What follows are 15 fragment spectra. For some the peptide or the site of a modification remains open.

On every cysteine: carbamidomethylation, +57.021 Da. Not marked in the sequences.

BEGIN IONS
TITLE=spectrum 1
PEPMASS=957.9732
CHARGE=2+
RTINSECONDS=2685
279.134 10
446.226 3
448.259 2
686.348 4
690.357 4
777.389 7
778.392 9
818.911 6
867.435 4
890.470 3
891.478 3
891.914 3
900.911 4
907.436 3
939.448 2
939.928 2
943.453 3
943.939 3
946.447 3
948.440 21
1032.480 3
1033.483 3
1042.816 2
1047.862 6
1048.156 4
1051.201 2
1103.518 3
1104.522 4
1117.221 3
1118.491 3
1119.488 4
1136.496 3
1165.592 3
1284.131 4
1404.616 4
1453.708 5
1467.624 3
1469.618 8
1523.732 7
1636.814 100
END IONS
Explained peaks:
y2 +PY	279.13
y8	1032.48
y9 +A	1103.52
y11 +WD	1404.62
b13	1523.73
b14 +I	1636.81
b14 2+	818.91
b15 2+ +P	867.44
y8 isotope	1033.48
y9 isotope	1104.52
ID: ANLVIWDAPNHEYIPY
How sure: 0.80
Could also be: none found

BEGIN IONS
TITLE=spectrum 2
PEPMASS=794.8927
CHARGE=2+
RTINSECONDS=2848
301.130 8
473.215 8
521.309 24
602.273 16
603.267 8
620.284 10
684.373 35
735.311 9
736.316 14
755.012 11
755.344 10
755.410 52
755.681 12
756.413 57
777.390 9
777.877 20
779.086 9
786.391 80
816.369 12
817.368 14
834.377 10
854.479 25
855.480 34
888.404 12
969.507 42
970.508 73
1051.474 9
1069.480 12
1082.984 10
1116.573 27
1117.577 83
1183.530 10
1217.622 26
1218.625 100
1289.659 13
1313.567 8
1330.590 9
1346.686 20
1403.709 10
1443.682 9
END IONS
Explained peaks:
y4	521.31
y5 +Y	684.37
y6 +A	755.41
y7 +V	854.48
y8 +D	969.51
y9 +F	1116.57
y10 +T	1217.62
b3 +WGG	301.13
b5 +AT	473.22
b6 +F	620.28
b7 +D	735.31
b8 +V	834.38
b6-H2O	602.27
b8-H2O	816.37
ID: WGGATFDVAYNFLK
How sure: 0.99
Could also be: none found
Taxon: Staphylococcus aureus

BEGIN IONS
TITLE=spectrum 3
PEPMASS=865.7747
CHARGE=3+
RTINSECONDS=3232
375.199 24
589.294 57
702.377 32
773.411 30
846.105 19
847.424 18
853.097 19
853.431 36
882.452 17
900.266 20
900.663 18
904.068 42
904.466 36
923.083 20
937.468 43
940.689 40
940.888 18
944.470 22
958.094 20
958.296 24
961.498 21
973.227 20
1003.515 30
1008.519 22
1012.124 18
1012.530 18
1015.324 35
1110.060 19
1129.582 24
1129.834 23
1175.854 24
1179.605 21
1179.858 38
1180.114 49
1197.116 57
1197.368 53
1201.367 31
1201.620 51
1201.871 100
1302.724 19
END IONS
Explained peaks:
y3 +NNK	375.20
y5 +DV	589.29
y6 +L	702.38
y7 +A	773.41
y9 +TS	961.50
ID: QLMYTPDILLLDESTSALDVNNK as its M+2 isotope
How sure: 0.60
Could also be: none found

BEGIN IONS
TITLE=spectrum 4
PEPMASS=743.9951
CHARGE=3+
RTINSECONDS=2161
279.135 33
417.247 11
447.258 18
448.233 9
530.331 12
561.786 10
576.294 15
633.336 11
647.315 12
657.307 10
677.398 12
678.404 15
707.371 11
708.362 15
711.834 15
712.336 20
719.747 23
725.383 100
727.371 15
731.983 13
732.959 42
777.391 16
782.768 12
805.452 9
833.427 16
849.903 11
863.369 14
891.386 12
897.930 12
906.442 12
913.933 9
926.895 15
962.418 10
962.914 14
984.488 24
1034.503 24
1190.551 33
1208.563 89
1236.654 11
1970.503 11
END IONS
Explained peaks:
y4	448.23
y6 +GA	576.29
y9 +DGD	863.37
ID: YPLVDGQGNFGSMDGDGAAAMR as its M+1 isotope
How sure: 0.60
Could also be: none found

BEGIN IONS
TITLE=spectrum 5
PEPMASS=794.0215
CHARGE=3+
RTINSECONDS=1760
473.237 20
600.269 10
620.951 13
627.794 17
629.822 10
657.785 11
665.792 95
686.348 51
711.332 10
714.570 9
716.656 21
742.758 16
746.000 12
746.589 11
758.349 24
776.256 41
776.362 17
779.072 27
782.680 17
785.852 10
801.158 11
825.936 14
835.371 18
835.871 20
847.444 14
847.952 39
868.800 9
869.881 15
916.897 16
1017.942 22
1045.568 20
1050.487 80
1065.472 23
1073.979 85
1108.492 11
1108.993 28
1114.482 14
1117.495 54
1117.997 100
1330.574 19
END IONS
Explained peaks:
y6	711.33
y10	1050.49
y15 2+	869.88
b10 2+	600.27
b11 +M	1330.57
b11 2+	665.79
b15 2+	835.37
b16 2+ +Y	916.90
b19 2+ +SNL	1073.98
b20 2+ +S	1117.50
b19-NH3 2+	1065.47
b20-H2O 2+	1108.49
b20-NH3 2+	1108.99
b15 2+ isotope	835.87
b20 2+ isotope	1118.00
ID: SPNTEIYQHEMPGGQYSNLSQ
How sure: 0.90
Could also be: none found
Taxon: Staphylococcus aureus

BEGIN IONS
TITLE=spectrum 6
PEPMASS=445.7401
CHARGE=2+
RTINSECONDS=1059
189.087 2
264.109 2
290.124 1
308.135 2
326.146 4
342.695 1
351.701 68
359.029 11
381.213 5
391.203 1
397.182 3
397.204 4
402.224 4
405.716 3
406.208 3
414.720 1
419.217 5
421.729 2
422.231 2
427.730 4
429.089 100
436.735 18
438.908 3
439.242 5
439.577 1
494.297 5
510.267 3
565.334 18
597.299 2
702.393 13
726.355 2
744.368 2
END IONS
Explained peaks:
y3 +SFK	381.21
y4 +I	494.30
y5 +A	565.33
y6 +H	702.39
y6 2+	351.70
y7 2+ +T	402.22
b2 +ST	189.09
b3 +H	326.15
b4 +A	397.18
b5 +I	510.27
b6 +S	597.30
b7 +F	744.37
y6-H2O 2+	342.70
b3-H2O	308.14
b7-H2O	726.36
precursor-H2O 2+	436.74
ID: STHAISFK
How sure: 0.99
Could also be: none found
Taxon: Staphylococcus aureus

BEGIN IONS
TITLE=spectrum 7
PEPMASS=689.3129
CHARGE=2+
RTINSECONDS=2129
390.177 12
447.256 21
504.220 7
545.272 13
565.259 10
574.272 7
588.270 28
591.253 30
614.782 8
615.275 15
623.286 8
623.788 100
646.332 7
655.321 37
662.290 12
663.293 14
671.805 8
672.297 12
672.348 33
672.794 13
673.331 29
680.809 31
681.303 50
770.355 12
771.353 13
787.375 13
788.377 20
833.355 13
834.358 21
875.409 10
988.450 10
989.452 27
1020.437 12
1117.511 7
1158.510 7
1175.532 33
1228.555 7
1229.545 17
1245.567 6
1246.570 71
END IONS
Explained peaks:
y3 +WAN	390.18
y4 +N	504.22
y5 +S	591.25
y6 +A	662.29
y8 +GN	833.36
b5	545.27
b8 +GNA	787.38
b10 +SN	988.45
b12 +WA	1245.57
b8-NH3	770.36
ID: IGSTWGNASNWAN
How sure: 0.99
Could also be: none found

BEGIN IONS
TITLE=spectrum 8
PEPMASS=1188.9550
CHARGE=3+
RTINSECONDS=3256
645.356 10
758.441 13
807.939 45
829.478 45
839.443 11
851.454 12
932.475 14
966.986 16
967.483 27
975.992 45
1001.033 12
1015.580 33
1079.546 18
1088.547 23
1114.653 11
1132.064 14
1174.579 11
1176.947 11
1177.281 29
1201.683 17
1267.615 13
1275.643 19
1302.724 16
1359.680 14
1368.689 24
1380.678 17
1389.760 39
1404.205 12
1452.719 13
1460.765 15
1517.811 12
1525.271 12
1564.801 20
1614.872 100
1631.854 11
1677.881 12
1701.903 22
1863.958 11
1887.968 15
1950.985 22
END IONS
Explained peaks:
y5	645.36
y6 +L	758.44
y7 +A	829.48
y9 +SV	1015.58
y10 +V	1114.65
y11 +S	1201.68
y12 +T	1302.72
y13 +S	1389.76
y15 +GA	1517.81
y16 +P	1614.87
y16 2+	807.94
y17 +S	1701.90
y17 2+	851.45
y19 +GE	1887.97
y20 2+ +L	1001.03
b13	1380.68
b15 +AL	1564.80
b16 +L	1677.88
b16 2+	839.44
b18 +GE	1863.96
b18 2+	932.48
b19 +S	1950.99
b19 2+	975.99
b22 2+ +PGA	1088.55
b23 2+ +S	1132.06
b26 2+ +TSV	1275.64
b28 2+ +SV	1368.69
b29 2+ +A	1404.21
b30 2+ +L	1460.77
b31 2+ +E	1525.27
b19-H2O 2+	966.99
b19-NH3 2+	967.48
b22-H2O 2+	1079.55
b28-H2O 2+	1359.68
ID: GTEVVNSQDHTVIALLGESPGASTSVSVALEVLER
How sure: 0.90
Could also be: none found
Taxon: Staphylococcus aureus

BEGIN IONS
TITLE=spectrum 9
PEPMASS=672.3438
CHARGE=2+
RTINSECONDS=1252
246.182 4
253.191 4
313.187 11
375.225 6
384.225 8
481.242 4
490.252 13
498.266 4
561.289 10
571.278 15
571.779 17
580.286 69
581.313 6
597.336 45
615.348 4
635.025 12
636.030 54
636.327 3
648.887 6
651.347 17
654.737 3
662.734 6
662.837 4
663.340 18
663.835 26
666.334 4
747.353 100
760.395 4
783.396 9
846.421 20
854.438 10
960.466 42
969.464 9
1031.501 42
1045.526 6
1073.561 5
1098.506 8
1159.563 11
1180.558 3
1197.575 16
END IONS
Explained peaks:
y2 +VK	246.18
y3 +E	375.23
y4 +D	490.25
y5 +A	561.29
y7 +AD	747.35
y8 +V	846.42
y9 +N	960.47
y10 +A	1031.50
y11 +Q	1159.56
y11 2+	580.29
b3 +AIQ	313.19
b4 +A	384.23
b5 +N	498.27
b6 +V	597.34
b8 +AD	783.40
b9 +A	854.44
b10 +D	969.46
b11 +E	1098.51
b12 +V	1197.58
y11-H2O 2+	571.28
b5-NH3	481.24
b7-NH3	651.35
b12-NH3	1180.56
precursor-H2O 2+	663.34
precursor-NH3 2+	663.84
y11-H2O 2+ isotope	571.78
ID: AIQANVADADEVK
How sure: 0.99
Could also be: none found
Taxon: Staphylococcus aureus

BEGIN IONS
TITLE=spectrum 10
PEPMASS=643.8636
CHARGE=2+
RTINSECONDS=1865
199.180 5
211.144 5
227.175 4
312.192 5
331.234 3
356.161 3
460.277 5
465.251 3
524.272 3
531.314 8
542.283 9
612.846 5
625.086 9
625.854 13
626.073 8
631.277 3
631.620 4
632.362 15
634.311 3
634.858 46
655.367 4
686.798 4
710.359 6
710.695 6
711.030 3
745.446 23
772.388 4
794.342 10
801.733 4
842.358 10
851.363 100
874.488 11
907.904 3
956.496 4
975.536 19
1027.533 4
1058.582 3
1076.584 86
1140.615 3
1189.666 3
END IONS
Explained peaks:
y3 +ALK	331.23
y4 +E	460.28
y5 +A	531.31
y6 +T	632.36
y7 +L	745.45
y8 +E	874.49
y9 +T	975.54
y10 +T	1076.58
y11 +I	1189.67
b2 +PI	211.14
b3 +T	312.19
b5 +TE	542.28
b6 +L	655.37
b9 +TAE	956.50
b10 +A	1027.53
b11 +L	1140.62
y10-H2O	1058.58
b5-H2O	524.27
precursor-H2O 2+	634.86
ID: PITTELTAEALK
How sure: 0.99
Could also be: none found

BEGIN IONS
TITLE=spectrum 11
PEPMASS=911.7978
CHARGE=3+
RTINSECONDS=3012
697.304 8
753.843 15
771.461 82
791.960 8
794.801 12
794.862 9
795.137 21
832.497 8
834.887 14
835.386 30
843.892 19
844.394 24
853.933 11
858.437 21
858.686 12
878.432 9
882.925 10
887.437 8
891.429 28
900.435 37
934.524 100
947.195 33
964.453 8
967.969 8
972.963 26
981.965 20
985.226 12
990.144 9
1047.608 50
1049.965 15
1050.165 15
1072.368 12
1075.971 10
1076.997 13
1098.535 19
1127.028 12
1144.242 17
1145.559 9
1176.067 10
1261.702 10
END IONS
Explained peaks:
y7	771.46
y8 +Y	934.52
y9 +L	1047.61
y11 +DV	1261.70
b15 2+	843.89
b16 2+ +L	900.44
b17 2+ +Y	981.97
b15-H2O 2+	834.89
b15-NH3 2+	835.39
b16-H2O 2+	891.43
b17-H2O 2+	972.96
b15 2+ isotope	844.39
ID: WLHEASAGTLNYEDVLYPVESVLK
How sure: 0.60
Could also be: none found

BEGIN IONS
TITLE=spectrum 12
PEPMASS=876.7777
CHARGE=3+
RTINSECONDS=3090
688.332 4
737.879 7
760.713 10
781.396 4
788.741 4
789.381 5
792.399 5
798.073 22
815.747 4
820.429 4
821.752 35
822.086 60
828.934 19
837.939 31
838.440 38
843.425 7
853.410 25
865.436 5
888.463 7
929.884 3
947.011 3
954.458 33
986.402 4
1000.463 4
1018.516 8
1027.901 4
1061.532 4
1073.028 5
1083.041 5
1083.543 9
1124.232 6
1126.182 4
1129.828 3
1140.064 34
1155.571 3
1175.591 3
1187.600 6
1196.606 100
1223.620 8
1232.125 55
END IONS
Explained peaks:
y8	853.41
y9 +T	954.46
y20 2+	1073.03
b14 2+	737.88
b15 2+ +S	781.40
b16 2+ +I	837.94
b17 2+ +T	888.46
b19 2+ +PY	1018.52
b20 2+ +E	1083.04
b22 2+ +GG	1140.06
b23 2+ +I	1196.61
b24 2+ +A	1232.13
b16-H2O 2+	828.93
b23-H2O 2+	1187.60
b24-NH3 2+	1223.62
b16 2+ isotope	838.44
b20 2+ isotope	1083.54
ID: LEAGLPLHGQDLTESITPYEGGIAF
How sure: 0.90
Could also be: none found
Taxon: Staphylococcus aureus

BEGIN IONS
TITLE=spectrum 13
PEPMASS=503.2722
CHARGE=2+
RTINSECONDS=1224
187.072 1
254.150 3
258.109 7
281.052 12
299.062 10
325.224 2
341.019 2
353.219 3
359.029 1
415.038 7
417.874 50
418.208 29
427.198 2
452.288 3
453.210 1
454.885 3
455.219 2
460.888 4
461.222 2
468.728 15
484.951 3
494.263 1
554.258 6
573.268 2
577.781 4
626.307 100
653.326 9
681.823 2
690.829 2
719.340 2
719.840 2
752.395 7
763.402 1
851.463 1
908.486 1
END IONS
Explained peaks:
y3 +YDR	453.21
y4 +T	554.26
y5 +V	653.33
y6 +V	752.40
y7 +V	851.46
y8 +G	908.49
b3 +PGV	254.15
b4 +V	353.22
b5 +V	452.29
a4	325.22
precursor-H2O 2+	494.26
ID: PGVVVTYDR
How sure: 0.90
Could also be: none found
Taxon: Staphylococcus aureus

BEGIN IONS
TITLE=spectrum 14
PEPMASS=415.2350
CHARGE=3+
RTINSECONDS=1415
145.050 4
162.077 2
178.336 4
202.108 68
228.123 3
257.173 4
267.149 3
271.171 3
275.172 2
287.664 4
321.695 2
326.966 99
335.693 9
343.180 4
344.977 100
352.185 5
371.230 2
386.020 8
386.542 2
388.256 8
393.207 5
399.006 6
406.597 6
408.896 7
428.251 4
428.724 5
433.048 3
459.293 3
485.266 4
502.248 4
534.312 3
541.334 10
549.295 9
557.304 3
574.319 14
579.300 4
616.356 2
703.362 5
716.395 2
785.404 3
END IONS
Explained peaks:
y2 +QK	275.17
y3 +L	388.26
y4 +A	459.29
y5 +D	574.32
y5 2+	287.66
y6 +E	703.36
y6 2+	352.19
b3 +KLE	371.23
b4 +G	428.25
b5 +L	541.33
b5 2+	271.17
b6 2+ +E	335.69
b7 +D	785.40
b7 2+	393.21
b8 2+ +A	428.72
b9 2+ +L	485.27
b10 2+ +Q	549.30
y6-H2O 2+	343.18
ID: KLEGLEDALQK
How sure: 0.99
Could also be: none found

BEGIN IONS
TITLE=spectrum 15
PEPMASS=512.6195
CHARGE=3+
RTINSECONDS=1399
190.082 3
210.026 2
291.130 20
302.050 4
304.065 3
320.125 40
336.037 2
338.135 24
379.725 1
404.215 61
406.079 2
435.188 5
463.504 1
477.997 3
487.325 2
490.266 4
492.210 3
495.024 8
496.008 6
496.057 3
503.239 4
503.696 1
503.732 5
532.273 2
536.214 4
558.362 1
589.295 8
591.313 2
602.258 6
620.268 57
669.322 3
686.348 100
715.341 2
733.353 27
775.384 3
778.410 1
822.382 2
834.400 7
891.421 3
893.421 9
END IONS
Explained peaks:
y5	487.33
y6 +A	558.36
y8 2+ +AE	379.73
b7	778.41
ID: LVEHEAVAEAGIIGK
How sure: 0.45
Could also be: none found

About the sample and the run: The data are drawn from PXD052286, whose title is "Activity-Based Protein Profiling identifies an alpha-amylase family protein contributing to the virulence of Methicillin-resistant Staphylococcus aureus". The material is from Staphylococcus aureus. The sample: strain: USA300 JE2; material: cells; medium: tryptic soy agar with 100 mM MgCl2; time: 24 h growth; extract: streptavidin enrichment of probe-labelled proteins. Proteolysis: trypsin. MS2 spectra: CID, acquired on LTQ Orbitrap.